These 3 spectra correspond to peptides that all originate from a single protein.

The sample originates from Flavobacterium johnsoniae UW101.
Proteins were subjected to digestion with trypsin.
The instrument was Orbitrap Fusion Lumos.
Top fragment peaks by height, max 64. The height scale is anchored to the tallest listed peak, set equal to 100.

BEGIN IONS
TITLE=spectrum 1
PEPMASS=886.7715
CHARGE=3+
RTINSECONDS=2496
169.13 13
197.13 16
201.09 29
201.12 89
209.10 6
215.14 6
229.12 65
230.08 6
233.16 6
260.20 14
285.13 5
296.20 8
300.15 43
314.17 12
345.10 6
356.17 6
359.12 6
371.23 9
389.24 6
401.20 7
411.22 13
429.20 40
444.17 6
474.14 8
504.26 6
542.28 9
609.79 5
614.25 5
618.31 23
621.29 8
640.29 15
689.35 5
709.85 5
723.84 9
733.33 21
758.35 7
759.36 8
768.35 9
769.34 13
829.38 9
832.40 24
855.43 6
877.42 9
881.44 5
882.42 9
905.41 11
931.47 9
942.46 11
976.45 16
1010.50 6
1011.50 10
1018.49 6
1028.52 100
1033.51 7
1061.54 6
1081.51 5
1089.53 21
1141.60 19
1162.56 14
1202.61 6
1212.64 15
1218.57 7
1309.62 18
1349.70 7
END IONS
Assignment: DLAEIFSKEEFHALPVVDNDELK - 99%
Peaks accounted for:
169.13 → internal-PV-CO
197.13 → internal-PV
201.09 → internal-AE
201.12 → a2
209.10 → internal-HA
229.12 → b2
230.08 → internal-DN
260.20 → y2
285.13 → internal-FH
296.20 → internal-PVV
300.15 → b3
314.17 → internal-LAE
345.10 → internal-DND
356.17 → internal-FHA
359.12 → internal-NDE
371.23 → y3-H2O
389.24 → y3
401.20 → a4
411.22 → internal-PVVD
429.20 → b4
444.17 → internal-VDND
474.14 → internal-DNDE
504.26 → y4
542.28 → b5
618.31 → y5
640.29 → internal-PVVDND
689.35 → b6
723.84 → b12²⁺
733.33 → y6
759.36 → b13²⁺
832.40 → y7
855.43 → b15-H2O²⁺
931.47 → y8
1010.50 → y9-H2O
1011.50 → y9-NH3
1028.52 → y9
1033.51 → b9
1141.60 → y10
1162.56 → b10
1212.64 → y11
1309.62 → b11
1349.70 → y12

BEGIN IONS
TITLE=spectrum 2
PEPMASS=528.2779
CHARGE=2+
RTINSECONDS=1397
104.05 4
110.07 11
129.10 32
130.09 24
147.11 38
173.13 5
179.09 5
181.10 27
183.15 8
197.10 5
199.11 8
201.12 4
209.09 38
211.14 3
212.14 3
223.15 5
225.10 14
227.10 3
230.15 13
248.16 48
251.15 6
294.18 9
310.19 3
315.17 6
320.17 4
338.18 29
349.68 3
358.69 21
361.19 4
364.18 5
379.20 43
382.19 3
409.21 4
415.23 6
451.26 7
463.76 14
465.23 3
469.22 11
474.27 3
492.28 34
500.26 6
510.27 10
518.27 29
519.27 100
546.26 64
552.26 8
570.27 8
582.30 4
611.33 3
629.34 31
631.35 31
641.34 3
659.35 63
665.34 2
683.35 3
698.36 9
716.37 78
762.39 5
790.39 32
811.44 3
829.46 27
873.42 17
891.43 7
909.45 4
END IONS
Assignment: EPISHIMTK - 99%
Peaks accounted for:
104.05 → Imm-M
110.07 → Imm-H
129.10 → y1-H2O
130.09 → y1-NH3
147.11 → y1
173.13 → internal-IS-CO
183.15 → internal-PI-CO
197.10 → internal-SH-CO
199.11 → a2
201.12 → internal-IS
209.09 → b2-H2O
211.14 → internal-PI
223.15 → internal-HI-CO
225.10 → internal-SH
227.10 → b2
230.15 → y2-H2O
248.16 → y2
251.15 → internal-HI
315.17 → y5²⁺
320.17 → internal-ISH-H2O
338.18 → internal-ISH
349.68 → y6-H2O²⁺
358.69 → y6²⁺
361.19 → y3-H2O
379.20 → y3
382.19 → internal-HIM
409.21 → b4-H2O
415.23 → y7²⁺
451.26 → internal-ISHI
463.76 → y8²⁺
469.22 → internal-SHIM
474.27 → y4-H2O
492.28 → y4
519.27 → parent-H2O²⁺
546.26 → b5-H2O
611.33 → y5-H2O
629.34 → y5
659.35 → b6-H2O
698.36 → y6-H2O
716.37 → y6
790.39 → b7-H2O
811.44 → y7-H2O
829.46 → y7
891.43 → b8-H2O
909.45 → b8

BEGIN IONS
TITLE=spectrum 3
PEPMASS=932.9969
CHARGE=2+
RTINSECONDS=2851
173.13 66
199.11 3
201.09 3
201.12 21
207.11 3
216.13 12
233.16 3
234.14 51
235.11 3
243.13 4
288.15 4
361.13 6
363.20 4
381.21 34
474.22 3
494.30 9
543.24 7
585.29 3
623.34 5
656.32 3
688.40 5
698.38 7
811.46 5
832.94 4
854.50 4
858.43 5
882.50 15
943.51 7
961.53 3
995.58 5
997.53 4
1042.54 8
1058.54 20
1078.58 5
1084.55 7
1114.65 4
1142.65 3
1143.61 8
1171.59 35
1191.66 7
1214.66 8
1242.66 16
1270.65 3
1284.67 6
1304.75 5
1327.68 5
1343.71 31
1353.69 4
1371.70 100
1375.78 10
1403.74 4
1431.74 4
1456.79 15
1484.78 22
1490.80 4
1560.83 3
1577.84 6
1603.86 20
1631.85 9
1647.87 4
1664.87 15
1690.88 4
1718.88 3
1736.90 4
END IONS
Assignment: TVSSDAIIRDLAEIFSK - 99%
Peaks accounted for:
173.13 → a2
201.09 → internal-AE
201.12 → b2
207.11 → internal-FS-CO
216.13 → y2-H2O
234.14 → y2
235.11 → internal-FS
243.13 → internal-EI
288.15 → b3
361.13 → internal-SSDA
363.20 → y3-H2O
381.21 → y3
494.30 → y4
543.24 → b6-H2O
623.34 → y5
656.32 → b7-H2O
688.40 → y12²⁺
832.94 → y15²⁺
943.51 → b9
1058.54 → b10
1078.58 → y9
1191.66 → y10
1214.66 → a12
1242.66 → b12
1304.75 → y11
1343.71 → a13
1353.69 → b13-H2O
1371.70 → b13
1375.78 → y12
1456.79 → a14
1484.78 → b14
1490.80 → y13
1577.84 → y14
1603.86 → a15
1631.85 → b15
1664.87 → y15
1690.88 → a16
1718.88 → b16

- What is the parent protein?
  CBS domain containing protein (Fjoh_1068, A5FL09).

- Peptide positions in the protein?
  EPISHIMTK (5-13), TVSSDAIIRDLAEIFSK (91-107), DLAEIFSKEEFHALPVVDNDELK (100-122).

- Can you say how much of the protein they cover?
  Residue count: 41 covered of 139 total (29%).